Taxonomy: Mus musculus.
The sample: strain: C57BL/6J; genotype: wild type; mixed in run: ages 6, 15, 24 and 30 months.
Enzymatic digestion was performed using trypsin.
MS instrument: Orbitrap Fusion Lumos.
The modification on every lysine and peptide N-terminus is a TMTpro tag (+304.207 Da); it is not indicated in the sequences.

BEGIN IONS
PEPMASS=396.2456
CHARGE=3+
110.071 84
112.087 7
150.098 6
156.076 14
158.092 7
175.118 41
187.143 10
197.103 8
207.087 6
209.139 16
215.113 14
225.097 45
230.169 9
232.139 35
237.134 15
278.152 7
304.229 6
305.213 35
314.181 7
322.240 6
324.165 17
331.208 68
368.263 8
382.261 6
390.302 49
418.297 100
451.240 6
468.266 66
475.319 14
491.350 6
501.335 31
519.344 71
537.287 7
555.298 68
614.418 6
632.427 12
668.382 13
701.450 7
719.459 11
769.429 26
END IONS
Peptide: ITISHVGR 0.99
Elemental formula: C46[13C]7H92N14[15N]2O14 | Calculated monoisotopic mass: 1185.7154 Da | Precursor error: -0.4 ppm | Share of listed intensity explained: 92% | Cleavages seen: 7 of 7 | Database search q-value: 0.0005 | Protein match: Myosin-binding protein C, fast-type (Mybpc2, Q5XKE0) | Protein positions: 479-486
Fragment matches: 175.118 is y1, 232.139 is y2, 331.208 is y3, 468.266 is y4, 555.298 is y5, 278.152 is y5++, 668.382 is y6, 769.429 is y7, 418.297 is b1, 519.344 is b2, 632.427 is b3, 719.459 is b4, 158.092 is y1-NH3, 215.113 is y2-NH3, 314.181 is y3-NH3, 451.240 is y4-NH3, 537.287 is y5-H2O, 501.335 is b2-H2O, 614.418 is b3-H2O, 701.450 is b4-H2O, 390.302 is a1, 491.350 is a2, 197.103 is int SH-CO, 207.087 is int SH-H2O, 209.139 is int HV-CO, 225.097 is int SH, 237.134 is int HV, 324.165 is int SHV, 110.071 is H immonium, 112.087 is R-NH3 immonium, 305.213 is intact tag